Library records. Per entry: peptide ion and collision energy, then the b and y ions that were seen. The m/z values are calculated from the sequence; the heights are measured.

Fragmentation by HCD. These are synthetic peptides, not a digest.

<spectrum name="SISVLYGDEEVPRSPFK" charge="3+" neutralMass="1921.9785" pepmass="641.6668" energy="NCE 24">
<msms>
  <pt Mz="147.113" RelativeIntensity="5" annotation="y_1"/>
  <pt Mz="201.123" RelativeIntensity="23" annotation="b_2"/>
  <pt Mz="288.155" RelativeIntensity="8" annotation="b_3"/>
  <pt Mz="294.181" RelativeIntensity="1" annotation="y_2"/>
  <pt Mz="387.224" RelativeIntensity="5" annotation="b_4"/>
  <pt Mz="415.748" RelativeIntensity="1" annotation="y_7++"/>
  <pt Mz="500.308" RelativeIntensity="4" annotation="b_5"/>
  <pt Mz="544.790" RelativeIntensity="1" annotation="y_9++"/>
  <pt Mz="602.304" RelativeIntensity="2" annotation="y_10++"/>
  <pt Mz="630.815" RelativeIntensity="29" annotation="y_11++"/>
  <pt Mz="712.346" RelativeIntensity="50" annotation="y_12++"/>
  <pt Mz="731.420" RelativeIntensity="6" annotation="y_6"/>
  <pt Mz="768.888" RelativeIntensity="46" annotation="y_13++"/>
  <pt Mz="818.422" RelativeIntensity="16" annotation="y_14++"/>
  <pt Mz="861.938" RelativeIntensity="100" annotation="y_15++"/>
</msms>
</spectrum>

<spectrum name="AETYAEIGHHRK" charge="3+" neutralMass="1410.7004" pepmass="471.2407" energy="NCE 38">
<msms>
  <pt Mz="147.113" RelativeIntensity="14" annotation="y_1"/>
  <pt Mz="201.087" RelativeIntensity="99" annotation="b_2"/>
  <pt Mz="289.169" RelativeIntensity="13" annotation="y_4++"/>
  <pt Mz="302.135" RelativeIntensity="9" annotation="b_3"/>
  <pt Mz="303.214" RelativeIntensity="23" annotation="y_2"/>
  <pt Mz="317.680" RelativeIntensity="20" annotation="y_5++"/>
  <pt Mz="374.222" RelativeIntensity="39" annotation="y_6++"/>
  <pt Mz="438.744" RelativeIntensity="23" annotation="y_7++"/>
  <pt Mz="440.273" RelativeIntensity="47" annotation="y_3"/>
  <pt Mz="465.198" RelativeIntensity="12" annotation="b_4"/>
  <pt Mz="474.262" RelativeIntensity="66" annotation="y_8++"/>
  <pt Mz="555.794" RelativeIntensity="32" annotation="y_9++"/>
  <pt Mz="577.332" RelativeIntensity="30" annotation="y_4"/>
  <pt Mz="606.318" RelativeIntensity="26" annotation="y_10++"/>
  <pt Mz="634.353" RelativeIntensity="100" annotation="y_5"/>
  <pt Mz="747.437" RelativeIntensity="51" annotation="y_6"/>
  <pt Mz="876.480" RelativeIntensity="36" annotation="y_7"/>
  <pt Mz="947.517" RelativeIntensity="63" annotation="y_8"/>
</msms>
</spectrum>

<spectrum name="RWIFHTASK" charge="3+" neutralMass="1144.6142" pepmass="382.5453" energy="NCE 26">
<msms>
  <pt Mz="147.113" RelativeIntensity="17" annotation="y_1"/>
  <pt Mz="234.145" RelativeIntensity="28" annotation="y_2"/>
  <pt Mz="272.148" RelativeIntensity="14" annotation="y_5++"/>
  <pt Mz="302.174" RelativeIntensity="1" annotation="b_4++"/>
  <pt Mz="305.182" RelativeIntensity="16" annotation="y_3"/>
  <pt Mz="343.188" RelativeIntensity="12" annotation="b_2"/>
  <pt Mz="345.682" RelativeIntensity="4" annotation="y_6++"/>
  <pt Mz="370.703" RelativeIntensity="36" annotation="b_5++"/>
  <pt Mz="406.230" RelativeIntensity="53" annotation="y_4"/>
  <pt Mz="421.227" RelativeIntensity="30" annotation="b_6++"/>
  <pt Mz="456.272" RelativeIntensity="63" annotation="b_3"/>
  <pt Mz="456.746" RelativeIntensity="14" annotation="b_7++"/>
  <pt Mz="500.262" RelativeIntensity="37" annotation="b_8++"/>
  <pt Mz="543.289" RelativeIntensity="21" annotation="y_5"/>
  <pt Mz="603.340" RelativeIntensity="100" annotation="b_4"/>
  <pt Mz="690.357" RelativeIntensity="6" annotation="y_6"/>
  <pt Mz="740.399" RelativeIntensity="12" annotation="b_5"/>
  <pt Mz="803.441" RelativeIntensity="1" annotation="y_7"/>
</msms>
</spectrum>

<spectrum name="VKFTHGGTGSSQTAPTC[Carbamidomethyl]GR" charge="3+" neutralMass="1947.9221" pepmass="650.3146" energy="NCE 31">
<msms>
  <pt Mz="175.119" RelativeIntensity="1" annotation="y_1"/>
  <pt Mz="228.171" RelativeIntensity="5" annotation="b_2"/>
  <pt Mz="232.140" RelativeIntensity="2" annotation="y_2"/>
  <pt Mz="295.639" RelativeIntensity="24" annotation="y_5++"/>
  <pt Mz="331.158" RelativeIntensity="4" annotation="y_6++"/>
  <pt Mz="375.239" RelativeIntensity="1" annotation="b_3"/>
  <pt Mz="392.171" RelativeIntensity="3" annotation="y_3"/>
  <pt Mz="414.722" RelativeIntensity="1" annotation="b_8++"/>
  <pt Mz="476.287" RelativeIntensity="1" annotation="b_4"/>
  <pt Mz="493.219" RelativeIntensity="7" annotation="y_4"/>
  <pt Mz="530.265" RelativeIntensity="4" annotation="b_11++"/>
  <pt Mz="590.271" RelativeIntensity="100" annotation="y_5"/>
  <pt Mz="594.294" RelativeIntensity="10" annotation="b_12++"/>
  <pt Mz="613.346" RelativeIntensity="4" annotation="b_5"/>
  <pt Mz="644.818" RelativeIntensity="7" annotation="b_13++"/>
  <pt Mz="661.309" RelativeIntensity="30" annotation="y_6"/>
  <pt Mz="670.367" RelativeIntensity="1" annotation="b_6"/>
  <pt Mz="680.336" RelativeIntensity="6" annotation="b_14++"/>
  <pt Mz="737.329" RelativeIntensity="2" annotation="y_15++"/>
  <pt Mz="762.356" RelativeIntensity="29" annotation="y_7"/>
  <pt Mz="828.436" RelativeIntensity="2" annotation="b_8"/>
  <pt Mz="861.387" RelativeIntensity="3" annotation="y_17++"/>
  <pt Mz="885.458" RelativeIntensity="2" annotation="b_9"/>
  <pt Mz="890.415" RelativeIntensity="3" annotation="y_8"/>
  <pt Mz="925.434" RelativeIntensity="1" annotation="y_18++"/>
  <pt Mz="977.447" RelativeIntensity="1" annotation="y_9"/>
  <pt Mz="1059.522" RelativeIntensity="4" annotation="b_11"/>
  <pt Mz="1187.580" RelativeIntensity="3" annotation="b_12"/>
  <pt Mz="1288.628" RelativeIntensity="2" annotation="b_13"/>
  <pt Mz="1359.665" RelativeIntensity="2" annotation="b_14"/>
</msms>
</spectrum>

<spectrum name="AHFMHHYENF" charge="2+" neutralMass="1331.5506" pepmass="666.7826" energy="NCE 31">
<msms>
  <pt Mz="166.086" RelativeIntensity="9" annotation="y_1"/>
  <pt Mz="209.103" RelativeIntensity="100" annotation="b_2"/>
  <pt Mz="280.129" RelativeIntensity="16" annotation="y_2"/>
  <pt Mz="356.172" RelativeIntensity="33" annotation="b_3"/>
  <pt Mz="381.169" RelativeIntensity="18" annotation="b_6++"/>
  <pt Mz="462.700" RelativeIntensity="14" annotation="b_7++"/>
  <pt Mz="487.212" RelativeIntensity="8" annotation="b_4"/>
  <pt Mz="527.222" RelativeIntensity="27" annotation="b_8++"/>
  <pt Mz="584.243" RelativeIntensity="17" annotation="b_9++"/>
  <pt Mz="624.271" RelativeIntensity="16" annotation="b_5"/>
  <pt Mz="631.264" RelativeIntensity="12" annotation="y_9++"/>
  <pt Mz="709.294" RelativeIntensity="15" annotation="y_5"/>
  <pt Mz="761.330" RelativeIntensity="21" annotation="b_6"/>
  <pt Mz="846.353" RelativeIntensity="15" annotation="y_6"/>
  <pt Mz="924.393" RelativeIntensity="11" annotation="b_7"/>
  <pt Mz="977.393" RelativeIntensity="13" annotation="y_7"/>
  <pt Mz="1053.436" RelativeIntensity="8" annotation="b_8"/>
  <pt Mz="1124.462" RelativeIntensity="27" annotation="y_8"/>
</msms>
</spectrum>

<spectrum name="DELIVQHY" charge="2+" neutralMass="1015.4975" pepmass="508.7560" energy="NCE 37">
<msms>
  <pt Mz="182.081" RelativeIntensity="53" annotation="y_1"/>
  <pt Mz="245.077" RelativeIntensity="100" annotation="b_2"/>
  <pt Mz="319.140" RelativeIntensity="94" annotation="y_2"/>
  <pt Mz="358.161" RelativeIntensity="15" annotation="b_3"/>
  <pt Mz="447.199" RelativeIntensity="9" annotation="y_3"/>
  <pt Mz="546.267" RelativeIntensity="26" annotation="y_4"/>
  <pt Mz="659.351" RelativeIntensity="16" annotation="y_5"/>
  <pt Mz="772.435" RelativeIntensity="7" annotation="y_6"/>
</msms>
</spectrum>

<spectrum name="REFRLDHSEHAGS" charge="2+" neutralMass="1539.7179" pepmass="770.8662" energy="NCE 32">
<msms>
  <pt Mz="286.151" RelativeIntensity="8" annotation="b_2"/>
  <pt Mz="371.167" RelativeIntensity="31" annotation="y_4"/>
  <pt Mz="409.219" RelativeIntensity="8" annotation="b_6++"/>
  <pt Mz="521.265" RelativeIntensity="6" annotation="b_8++"/>
  <pt Mz="585.786" RelativeIntensity="24" annotation="b_9++"/>
  <pt Mz="587.242" RelativeIntensity="8" annotation="y_6"/>
  <pt Mz="589.320" RelativeIntensity="7" annotation="b_4"/>
  <pt Mz="654.316" RelativeIntensity="25" annotation="b_10++"/>
  <pt Mz="689.834" RelativeIntensity="13" annotation="b_11++"/>
  <pt Mz="718.345" RelativeIntensity="24" annotation="b_12++"/>
  <pt Mz="724.301" RelativeIntensity="100" annotation="y_7"/>
  <pt Mz="817.432" RelativeIntensity="87" annotation="b_6"/>
  <pt Mz="1170.565" RelativeIntensity="5" annotation="b_9"/>
  <pt Mz="1255.581" RelativeIntensity="6" annotation="y_11"/>
</msms>
</spectrum>

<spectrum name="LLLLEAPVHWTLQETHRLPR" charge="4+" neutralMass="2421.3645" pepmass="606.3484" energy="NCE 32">
<msms>
  <pt Mz="175.119" RelativeIntensity="3" annotation="y_1"/>
  <pt Mz="227.175" RelativeIntensity="100" annotation="b_2"/>
  <pt Mz="272.172" RelativeIntensity="2" annotation="y_2"/>
  <pt Mz="340.259" RelativeIntensity="19" annotation="b_3"/>
  <pt Mz="385.256" RelativeIntensity="1" annotation="y_3"/>
  <pt Mz="390.235" RelativeIntensity="6" annotation="y_6++"/>
  <pt Mz="454.757" RelativeIntensity="1" annotation="y_7++"/>
  <pt Mz="525.283" RelativeIntensity="36" annotation="y_12+++"/>
  <pt Mz="558.306" RelativeIntensity="4" annotation="y_13+++"/>
  <pt Mz="575.328" RelativeIntensity="4" annotation="y_9++"/>
  <pt Mz="590.657" RelativeIntensity="65" annotation="y_14+++"/>
  <pt Mz="614.336" RelativeIntensity="67" annotation="y_15+++"/>
  <pt Mz="625.852" RelativeIntensity="18" annotation="y_10++"/>
  <pt Mz="657.350" RelativeIntensity="35" annotation="y_16+++"/>
  <pt Mz="695.045" RelativeIntensity="62" annotation="y_17+++"/>
  <pt Mz="718.891" RelativeIntensity="49" annotation="y_11++"/>
  <pt Mz="732.739" RelativeIntensity="46" annotation="y_18+++"/>
  <pt Mz="770.434" RelativeIntensity="3" annotation="y_19+++"/>
  <pt Mz="787.421" RelativeIntensity="35" annotation="y_12++"/>
  <pt Mz="836.955" RelativeIntensity="14" annotation="y_13++"/>
  <pt Mz="885.482" RelativeIntensity="94" annotation="y_14++"/>
  <pt Mz="921.000" RelativeIntensity="37" annotation="y_15++"/>
  <pt Mz="985.521" RelativeIntensity="63" annotation="y_16++"/>
  <pt Mz="1042.063" RelativeIntensity="14" annotation="y_17++"/>
  <pt Mz="1098.605" RelativeIntensity="1" annotation="y_18++"/>
</msms>
</spectrum>

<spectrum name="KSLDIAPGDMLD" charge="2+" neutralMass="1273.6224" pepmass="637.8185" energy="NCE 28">
<msms>
  <pt Mz="134.045" RelativeIntensity="11" annotation="y_1"/>
  <pt Mz="216.134" RelativeIntensity="1" annotation="b_2"/>
  <pt Mz="247.129" RelativeIntensity="42" annotation="y_2"/>
  <pt Mz="329.218" RelativeIntensity="2" annotation="b_3"/>
  <pt Mz="378.169" RelativeIntensity="3" annotation="y_3"/>
  <pt Mz="444.245" RelativeIntensity="8" annotation="b_4"/>
  <pt Mz="449.237" RelativeIntensity="10" annotation="b_9++"/>
  <pt Mz="514.758" RelativeIntensity="8" annotation="b_10++"/>
  <pt Mz="557.329" RelativeIntensity="23" annotation="b_5"/>
  <pt Mz="571.300" RelativeIntensity="4" annotation="b_11++"/>
  <pt Mz="628.366" RelativeIntensity="57" annotation="b_6"/>
  <pt Mz="647.271" RelativeIntensity="57" annotation="y_6"/>
  <pt Mz="718.308" RelativeIntensity="23" annotation="y_7"/>
  <pt Mz="725.419" RelativeIntensity="1" annotation="b_7"/>
  <pt Mz="782.441" RelativeIntensity="2" annotation="b_8"/>
  <pt Mz="897.468" RelativeIntensity="52" annotation="b_9"/>
  <pt Mz="1028.508" RelativeIntensity="100" annotation="b_10"/>
  <pt Mz="1141.592" RelativeIntensity="2" annotation="b_11"/>
</msms>
</spectrum>

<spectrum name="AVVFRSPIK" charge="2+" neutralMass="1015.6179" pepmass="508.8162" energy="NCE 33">
<msms>
  <pt Mz="147.113" RelativeIntensity="30" annotation="y_1"/>
  <pt Mz="171.113" RelativeIntensity="43" annotation="b_2"/>
  <pt Mz="260.197" RelativeIntensity="2" annotation="y_2"/>
  <pt Mz="270.181" RelativeIntensity="7" annotation="b_3"/>
  <pt Mz="330.695" RelativeIntensity="4" annotation="b_6++"/>
  <pt Mz="357.250" RelativeIntensity="5" annotation="y_3"/>
  <pt Mz="374.229" RelativeIntensity="2" annotation="y_6++"/>
  <pt Mz="379.221" RelativeIntensity="2" annotation="b_7++"/>
  <pt Mz="423.763" RelativeIntensity="33" annotation="y_7++"/>
  <pt Mz="444.282" RelativeIntensity="5" annotation="y_4"/>
  <pt Mz="473.298" RelativeIntensity="14" annotation="y_8++"/>
  <pt Mz="573.351" RelativeIntensity="10" annotation="b_5"/>
  <pt Mz="600.383" RelativeIntensity="9" annotation="y_5"/>
  <pt Mz="660.383" RelativeIntensity="17" annotation="b_6"/>
  <pt Mz="747.451" RelativeIntensity="53" annotation="y_6"/>
  <pt Mz="757.436" RelativeIntensity="2" annotation="b_7"/>
  <pt Mz="846.520" RelativeIntensity="100" annotation="y_7"/>
  <pt Mz="870.520" RelativeIntensity="31" annotation="b_8"/>
  <pt Mz="945.588" RelativeIntensity="4" annotation="y_8"/>
</msms>
</spectrum>